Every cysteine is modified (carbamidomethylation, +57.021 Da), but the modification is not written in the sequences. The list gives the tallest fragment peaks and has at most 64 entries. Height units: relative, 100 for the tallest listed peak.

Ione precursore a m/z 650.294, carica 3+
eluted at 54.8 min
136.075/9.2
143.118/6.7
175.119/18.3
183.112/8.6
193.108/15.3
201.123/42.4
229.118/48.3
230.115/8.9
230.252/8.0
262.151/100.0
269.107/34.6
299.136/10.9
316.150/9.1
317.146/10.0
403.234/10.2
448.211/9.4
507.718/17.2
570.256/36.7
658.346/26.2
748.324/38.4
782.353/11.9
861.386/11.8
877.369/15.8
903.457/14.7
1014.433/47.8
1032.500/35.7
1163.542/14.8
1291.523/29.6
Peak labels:
175.119 → y1 +R
262.151 → y2 +S
448.211 → y4 +AD
748.324 → y7 +GNE
877.369 → y8 +E
1014.433 → y9 +H
507.718 → y9++
1291.523 → y11 +NY
229.118 → b2 +ID
316.150 → b3 +S
658.346 → b7
201.123 → a2
230.115 → internal AGT
317.146 → internal SAGT
136.075 → immonium Y
First choice: IDSAGTINYHEGNEADSR
Assignment confidence: firm, 99%
PTMs: none
Elemental formula: C79H121N25O33
Bond coverage: 9 of 17
Neutral mass: 1947.860 Da

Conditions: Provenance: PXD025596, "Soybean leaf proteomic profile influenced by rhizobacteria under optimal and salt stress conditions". organism=Glycine max. Experimental condition: material: leaf; setting: growth chamber, vermiculite; time: 28 days after planting. Digestion: trypsin. Instrument for these spectra: Q Exactive HF.